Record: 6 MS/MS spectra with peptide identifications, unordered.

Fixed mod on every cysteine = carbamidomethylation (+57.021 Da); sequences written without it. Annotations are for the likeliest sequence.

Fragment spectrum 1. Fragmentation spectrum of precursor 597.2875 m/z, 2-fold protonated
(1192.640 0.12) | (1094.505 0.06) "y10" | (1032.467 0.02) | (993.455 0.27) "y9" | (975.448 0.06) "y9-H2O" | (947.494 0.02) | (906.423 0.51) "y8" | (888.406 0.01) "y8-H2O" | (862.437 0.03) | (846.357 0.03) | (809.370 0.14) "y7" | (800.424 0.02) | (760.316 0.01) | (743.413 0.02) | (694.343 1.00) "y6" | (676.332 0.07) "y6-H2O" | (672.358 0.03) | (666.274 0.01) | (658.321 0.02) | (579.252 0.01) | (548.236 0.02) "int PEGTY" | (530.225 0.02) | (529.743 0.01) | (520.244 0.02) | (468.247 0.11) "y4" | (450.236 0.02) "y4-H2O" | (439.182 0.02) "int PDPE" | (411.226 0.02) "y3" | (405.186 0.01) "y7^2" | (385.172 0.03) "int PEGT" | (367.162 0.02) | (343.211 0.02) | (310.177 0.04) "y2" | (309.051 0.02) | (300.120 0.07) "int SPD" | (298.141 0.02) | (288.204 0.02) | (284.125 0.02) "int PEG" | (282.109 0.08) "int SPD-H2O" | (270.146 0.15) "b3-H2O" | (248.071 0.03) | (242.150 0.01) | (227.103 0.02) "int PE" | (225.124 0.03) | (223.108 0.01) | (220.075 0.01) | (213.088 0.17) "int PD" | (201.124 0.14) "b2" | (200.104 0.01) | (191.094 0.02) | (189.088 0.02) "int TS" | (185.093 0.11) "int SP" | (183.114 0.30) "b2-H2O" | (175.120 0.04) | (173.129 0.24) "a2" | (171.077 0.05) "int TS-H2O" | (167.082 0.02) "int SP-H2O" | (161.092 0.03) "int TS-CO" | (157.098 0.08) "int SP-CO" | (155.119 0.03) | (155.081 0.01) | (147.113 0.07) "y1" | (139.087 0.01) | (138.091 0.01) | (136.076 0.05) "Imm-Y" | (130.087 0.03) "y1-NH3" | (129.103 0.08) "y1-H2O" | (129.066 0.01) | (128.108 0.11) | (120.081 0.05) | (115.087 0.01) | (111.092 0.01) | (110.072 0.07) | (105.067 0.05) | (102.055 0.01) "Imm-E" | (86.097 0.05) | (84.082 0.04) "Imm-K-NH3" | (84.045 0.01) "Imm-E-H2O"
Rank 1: VTSPDPEGTYK (confidence 0.99)

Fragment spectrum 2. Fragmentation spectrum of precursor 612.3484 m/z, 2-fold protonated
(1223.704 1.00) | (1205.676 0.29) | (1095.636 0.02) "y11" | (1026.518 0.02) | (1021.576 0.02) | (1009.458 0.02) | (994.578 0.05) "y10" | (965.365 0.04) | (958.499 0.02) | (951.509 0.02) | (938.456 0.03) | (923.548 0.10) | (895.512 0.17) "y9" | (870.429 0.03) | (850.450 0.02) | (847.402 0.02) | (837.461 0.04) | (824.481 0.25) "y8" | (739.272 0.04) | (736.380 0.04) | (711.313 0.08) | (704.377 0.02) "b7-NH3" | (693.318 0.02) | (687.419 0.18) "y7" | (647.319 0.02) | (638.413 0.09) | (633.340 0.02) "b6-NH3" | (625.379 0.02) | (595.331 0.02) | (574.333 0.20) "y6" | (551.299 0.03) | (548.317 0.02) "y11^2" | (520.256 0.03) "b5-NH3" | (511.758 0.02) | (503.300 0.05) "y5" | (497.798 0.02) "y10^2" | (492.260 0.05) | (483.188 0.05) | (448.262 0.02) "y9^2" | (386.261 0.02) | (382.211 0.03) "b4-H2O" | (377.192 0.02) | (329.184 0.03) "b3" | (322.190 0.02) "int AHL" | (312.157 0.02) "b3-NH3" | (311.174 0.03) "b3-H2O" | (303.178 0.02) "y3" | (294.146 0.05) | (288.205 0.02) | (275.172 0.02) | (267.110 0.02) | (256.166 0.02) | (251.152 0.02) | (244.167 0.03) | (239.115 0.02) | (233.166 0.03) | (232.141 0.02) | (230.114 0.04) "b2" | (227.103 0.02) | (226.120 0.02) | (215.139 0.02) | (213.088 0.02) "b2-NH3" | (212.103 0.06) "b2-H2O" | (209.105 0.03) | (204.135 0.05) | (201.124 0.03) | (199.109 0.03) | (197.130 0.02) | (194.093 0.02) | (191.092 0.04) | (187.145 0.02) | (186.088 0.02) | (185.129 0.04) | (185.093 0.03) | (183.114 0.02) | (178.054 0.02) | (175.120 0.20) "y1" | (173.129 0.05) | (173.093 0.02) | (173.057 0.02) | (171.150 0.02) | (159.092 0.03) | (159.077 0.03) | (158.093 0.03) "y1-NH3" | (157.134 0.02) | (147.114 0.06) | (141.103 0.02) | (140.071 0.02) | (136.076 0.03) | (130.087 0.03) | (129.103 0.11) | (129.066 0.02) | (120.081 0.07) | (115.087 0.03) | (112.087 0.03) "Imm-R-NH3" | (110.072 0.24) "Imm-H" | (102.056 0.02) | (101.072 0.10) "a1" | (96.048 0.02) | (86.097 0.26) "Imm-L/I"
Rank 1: QTVAHLASLGAR (confidence 0.99)

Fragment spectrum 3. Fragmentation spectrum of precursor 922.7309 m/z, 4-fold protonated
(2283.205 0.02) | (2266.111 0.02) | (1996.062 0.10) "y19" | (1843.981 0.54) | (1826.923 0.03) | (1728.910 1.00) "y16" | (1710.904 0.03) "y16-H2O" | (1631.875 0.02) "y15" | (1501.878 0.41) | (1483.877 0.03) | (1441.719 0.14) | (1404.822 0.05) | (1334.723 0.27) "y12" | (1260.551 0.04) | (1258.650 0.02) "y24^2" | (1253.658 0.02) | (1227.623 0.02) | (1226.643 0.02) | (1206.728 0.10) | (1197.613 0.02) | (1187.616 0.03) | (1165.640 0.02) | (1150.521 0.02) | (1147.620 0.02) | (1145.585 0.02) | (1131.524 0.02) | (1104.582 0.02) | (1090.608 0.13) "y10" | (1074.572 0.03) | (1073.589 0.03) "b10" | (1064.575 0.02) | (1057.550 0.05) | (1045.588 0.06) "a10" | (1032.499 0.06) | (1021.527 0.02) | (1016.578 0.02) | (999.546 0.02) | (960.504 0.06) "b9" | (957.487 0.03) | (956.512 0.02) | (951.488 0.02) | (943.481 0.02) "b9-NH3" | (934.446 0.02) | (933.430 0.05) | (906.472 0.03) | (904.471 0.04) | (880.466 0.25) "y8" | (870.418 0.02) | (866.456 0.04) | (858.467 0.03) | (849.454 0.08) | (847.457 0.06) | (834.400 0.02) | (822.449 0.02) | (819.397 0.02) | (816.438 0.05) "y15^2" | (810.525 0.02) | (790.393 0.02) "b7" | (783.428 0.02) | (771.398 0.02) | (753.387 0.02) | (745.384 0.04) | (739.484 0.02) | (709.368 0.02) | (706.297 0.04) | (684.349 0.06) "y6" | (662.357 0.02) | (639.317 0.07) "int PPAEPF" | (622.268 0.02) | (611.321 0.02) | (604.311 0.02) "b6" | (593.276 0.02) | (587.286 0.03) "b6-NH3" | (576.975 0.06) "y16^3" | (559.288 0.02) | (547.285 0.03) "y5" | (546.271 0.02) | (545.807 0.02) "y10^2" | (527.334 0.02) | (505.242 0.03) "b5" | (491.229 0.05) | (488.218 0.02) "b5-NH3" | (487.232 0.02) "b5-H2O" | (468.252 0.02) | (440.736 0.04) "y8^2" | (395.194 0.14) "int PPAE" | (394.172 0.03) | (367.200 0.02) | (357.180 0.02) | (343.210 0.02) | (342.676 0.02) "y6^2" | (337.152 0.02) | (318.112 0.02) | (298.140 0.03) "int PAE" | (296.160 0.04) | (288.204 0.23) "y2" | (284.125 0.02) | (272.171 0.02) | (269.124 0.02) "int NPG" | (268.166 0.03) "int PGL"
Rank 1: VSFGNVWGLLVDGSFNPGLPPAEPFPIPVHSGDIR (confidence 0.90)

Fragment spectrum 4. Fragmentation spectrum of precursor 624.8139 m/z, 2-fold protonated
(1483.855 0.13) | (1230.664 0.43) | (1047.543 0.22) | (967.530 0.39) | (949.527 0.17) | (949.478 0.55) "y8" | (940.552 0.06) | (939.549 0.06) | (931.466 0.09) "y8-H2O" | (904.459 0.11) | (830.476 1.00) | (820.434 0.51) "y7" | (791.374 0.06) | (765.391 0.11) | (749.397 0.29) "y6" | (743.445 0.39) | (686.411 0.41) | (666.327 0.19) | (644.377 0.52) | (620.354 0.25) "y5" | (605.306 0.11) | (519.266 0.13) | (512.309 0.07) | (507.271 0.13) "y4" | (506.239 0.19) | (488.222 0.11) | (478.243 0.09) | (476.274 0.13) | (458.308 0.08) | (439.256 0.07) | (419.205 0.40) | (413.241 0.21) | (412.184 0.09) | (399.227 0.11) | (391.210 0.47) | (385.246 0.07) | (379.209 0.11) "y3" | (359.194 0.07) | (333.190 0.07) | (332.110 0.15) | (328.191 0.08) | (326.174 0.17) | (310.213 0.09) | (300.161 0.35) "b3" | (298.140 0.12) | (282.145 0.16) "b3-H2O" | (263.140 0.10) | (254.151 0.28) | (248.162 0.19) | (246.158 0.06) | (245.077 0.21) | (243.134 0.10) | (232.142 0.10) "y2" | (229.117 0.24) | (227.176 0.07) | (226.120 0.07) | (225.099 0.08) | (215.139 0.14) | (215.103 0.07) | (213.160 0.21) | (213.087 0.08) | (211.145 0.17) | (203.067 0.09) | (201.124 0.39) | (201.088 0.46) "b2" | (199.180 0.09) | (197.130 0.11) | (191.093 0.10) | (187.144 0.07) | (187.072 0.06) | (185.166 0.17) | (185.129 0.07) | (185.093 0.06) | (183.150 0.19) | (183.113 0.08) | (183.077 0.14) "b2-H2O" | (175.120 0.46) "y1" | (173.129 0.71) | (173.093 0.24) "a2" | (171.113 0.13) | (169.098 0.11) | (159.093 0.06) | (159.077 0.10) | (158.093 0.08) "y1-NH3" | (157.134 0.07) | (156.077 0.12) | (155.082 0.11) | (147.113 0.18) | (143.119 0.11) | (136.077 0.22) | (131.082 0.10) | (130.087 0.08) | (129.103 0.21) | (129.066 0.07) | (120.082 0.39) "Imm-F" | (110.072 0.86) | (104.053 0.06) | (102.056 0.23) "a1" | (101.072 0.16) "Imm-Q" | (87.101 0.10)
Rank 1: EAVEAELQFGR (confidence 0.99)

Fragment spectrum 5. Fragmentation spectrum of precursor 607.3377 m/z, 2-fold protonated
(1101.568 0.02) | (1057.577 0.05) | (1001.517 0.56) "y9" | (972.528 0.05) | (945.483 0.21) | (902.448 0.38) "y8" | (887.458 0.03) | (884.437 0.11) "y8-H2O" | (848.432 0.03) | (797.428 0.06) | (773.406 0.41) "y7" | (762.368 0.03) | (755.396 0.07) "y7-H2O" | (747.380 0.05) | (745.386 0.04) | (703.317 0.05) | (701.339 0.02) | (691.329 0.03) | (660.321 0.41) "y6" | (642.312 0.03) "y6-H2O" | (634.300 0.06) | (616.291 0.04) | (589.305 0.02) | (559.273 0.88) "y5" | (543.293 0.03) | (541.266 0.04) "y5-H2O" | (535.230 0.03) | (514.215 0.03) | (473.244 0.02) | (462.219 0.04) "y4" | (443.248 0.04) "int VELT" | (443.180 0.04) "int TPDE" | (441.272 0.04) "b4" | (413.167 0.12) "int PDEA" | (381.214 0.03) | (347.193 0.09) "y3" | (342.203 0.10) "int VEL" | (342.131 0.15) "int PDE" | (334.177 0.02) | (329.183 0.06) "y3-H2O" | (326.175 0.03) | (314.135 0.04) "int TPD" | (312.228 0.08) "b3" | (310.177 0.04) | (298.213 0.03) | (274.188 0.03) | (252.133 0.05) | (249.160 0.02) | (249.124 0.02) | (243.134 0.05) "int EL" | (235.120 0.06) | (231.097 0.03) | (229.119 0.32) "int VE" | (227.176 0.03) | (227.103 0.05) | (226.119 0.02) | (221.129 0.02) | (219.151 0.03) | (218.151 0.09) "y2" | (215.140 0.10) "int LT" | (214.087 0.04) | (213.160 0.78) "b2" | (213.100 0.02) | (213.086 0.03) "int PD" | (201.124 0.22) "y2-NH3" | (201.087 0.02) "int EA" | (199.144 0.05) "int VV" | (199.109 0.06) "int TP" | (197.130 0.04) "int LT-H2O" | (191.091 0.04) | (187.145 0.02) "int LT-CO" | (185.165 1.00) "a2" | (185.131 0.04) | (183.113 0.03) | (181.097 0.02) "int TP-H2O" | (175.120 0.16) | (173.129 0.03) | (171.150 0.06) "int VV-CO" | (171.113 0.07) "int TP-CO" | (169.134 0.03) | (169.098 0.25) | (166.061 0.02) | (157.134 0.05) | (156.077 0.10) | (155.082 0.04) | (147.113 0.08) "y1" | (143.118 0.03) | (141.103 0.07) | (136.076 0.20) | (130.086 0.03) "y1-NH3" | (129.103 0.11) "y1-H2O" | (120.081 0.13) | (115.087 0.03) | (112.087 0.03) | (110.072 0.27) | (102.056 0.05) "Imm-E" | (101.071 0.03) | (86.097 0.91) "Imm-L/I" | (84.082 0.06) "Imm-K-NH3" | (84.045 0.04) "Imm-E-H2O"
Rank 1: LVVELTPDEAK (confidence 0.99)

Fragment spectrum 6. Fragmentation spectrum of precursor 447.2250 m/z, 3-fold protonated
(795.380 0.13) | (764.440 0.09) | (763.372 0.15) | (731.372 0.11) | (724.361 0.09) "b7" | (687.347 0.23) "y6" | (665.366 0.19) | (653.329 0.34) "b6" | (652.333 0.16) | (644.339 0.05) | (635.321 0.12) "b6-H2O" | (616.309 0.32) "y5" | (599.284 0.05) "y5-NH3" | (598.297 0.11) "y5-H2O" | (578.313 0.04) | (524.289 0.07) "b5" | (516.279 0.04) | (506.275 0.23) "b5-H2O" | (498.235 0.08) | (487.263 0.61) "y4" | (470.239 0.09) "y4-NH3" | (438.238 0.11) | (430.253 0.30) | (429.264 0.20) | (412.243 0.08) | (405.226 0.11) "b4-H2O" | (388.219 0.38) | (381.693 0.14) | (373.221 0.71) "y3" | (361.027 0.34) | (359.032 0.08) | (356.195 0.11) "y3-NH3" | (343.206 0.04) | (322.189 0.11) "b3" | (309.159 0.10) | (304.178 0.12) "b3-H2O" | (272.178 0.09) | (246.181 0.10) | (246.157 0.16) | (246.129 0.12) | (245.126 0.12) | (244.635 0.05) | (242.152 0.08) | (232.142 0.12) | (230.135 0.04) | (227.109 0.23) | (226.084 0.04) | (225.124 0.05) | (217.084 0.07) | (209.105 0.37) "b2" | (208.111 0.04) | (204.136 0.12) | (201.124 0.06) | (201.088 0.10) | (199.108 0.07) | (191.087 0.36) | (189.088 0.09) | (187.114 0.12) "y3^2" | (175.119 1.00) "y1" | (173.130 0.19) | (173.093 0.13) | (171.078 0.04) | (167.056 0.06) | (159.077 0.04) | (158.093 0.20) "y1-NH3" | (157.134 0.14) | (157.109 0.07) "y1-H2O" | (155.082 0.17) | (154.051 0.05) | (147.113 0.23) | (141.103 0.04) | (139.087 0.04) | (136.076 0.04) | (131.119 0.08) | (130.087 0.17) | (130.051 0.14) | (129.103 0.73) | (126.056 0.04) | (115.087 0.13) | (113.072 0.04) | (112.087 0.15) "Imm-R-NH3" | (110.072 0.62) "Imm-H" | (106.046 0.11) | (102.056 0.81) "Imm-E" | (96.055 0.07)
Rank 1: HALTTEAENPTR (confidence 0.99)

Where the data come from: The sample is from Streptomyces rimosus subsp. rimosus. Peptides were produced with trypsin as the protease. The instrument in this experiment was Q Exactive HF. Fragment m/z values are singly charged equivalents where a charge could be assigned, and as recorded otherwise.